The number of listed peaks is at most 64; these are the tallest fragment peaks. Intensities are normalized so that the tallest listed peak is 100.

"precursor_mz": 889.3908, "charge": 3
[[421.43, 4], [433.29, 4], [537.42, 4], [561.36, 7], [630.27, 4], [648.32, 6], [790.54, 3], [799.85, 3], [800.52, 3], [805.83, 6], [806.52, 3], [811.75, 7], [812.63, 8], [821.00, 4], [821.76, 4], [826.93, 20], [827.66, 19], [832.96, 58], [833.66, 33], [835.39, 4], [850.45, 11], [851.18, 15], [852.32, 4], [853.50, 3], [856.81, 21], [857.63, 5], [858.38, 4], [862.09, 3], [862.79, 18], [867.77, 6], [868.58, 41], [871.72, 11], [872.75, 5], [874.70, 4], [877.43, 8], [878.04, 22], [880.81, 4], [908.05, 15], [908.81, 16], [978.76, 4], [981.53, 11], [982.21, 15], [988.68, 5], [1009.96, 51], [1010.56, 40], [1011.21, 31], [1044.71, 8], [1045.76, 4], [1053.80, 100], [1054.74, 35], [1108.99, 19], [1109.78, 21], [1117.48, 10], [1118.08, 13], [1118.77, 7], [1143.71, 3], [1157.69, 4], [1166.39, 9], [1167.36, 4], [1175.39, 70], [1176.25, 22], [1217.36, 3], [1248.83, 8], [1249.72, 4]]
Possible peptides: {"VAM(ox)DQSGFDTFAEEIGATQDSM(ox)KR": 0.90}
Theoretical neutral mass: 2665.1636 Da
Mass error: -4.9 ppm
Explained intensity: 42%
Bonds covered: 11 of 23
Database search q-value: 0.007
Neutral mass: 2665.151 Da
Stretches of unproven order: F11-D20, S21-R24
Identified fragments:
y4	537.42
b5	561.36
b6-18	630.27
b6	648.32
y14^2+	799.85
y22^3+	832.96
b8-17	835.39
y15^2+	850.45
y23^3+	856.81
y16^2+	908.05
y17^2+	981.53
y18^2+	1009.96
y19^2+	1053.80
y20^2+	1117.48
y21^2+	1175.39
y22^2+	1248.83

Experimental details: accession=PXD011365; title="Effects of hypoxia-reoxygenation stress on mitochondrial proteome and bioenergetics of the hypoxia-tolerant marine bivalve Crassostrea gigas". The material is from Magallana gigas. Sample conditions: material: gill mitochondria. Digestion protease: trypsin. Peptides were fragmented with CID. MS2 resolution: low (0.5 m/z tolerance).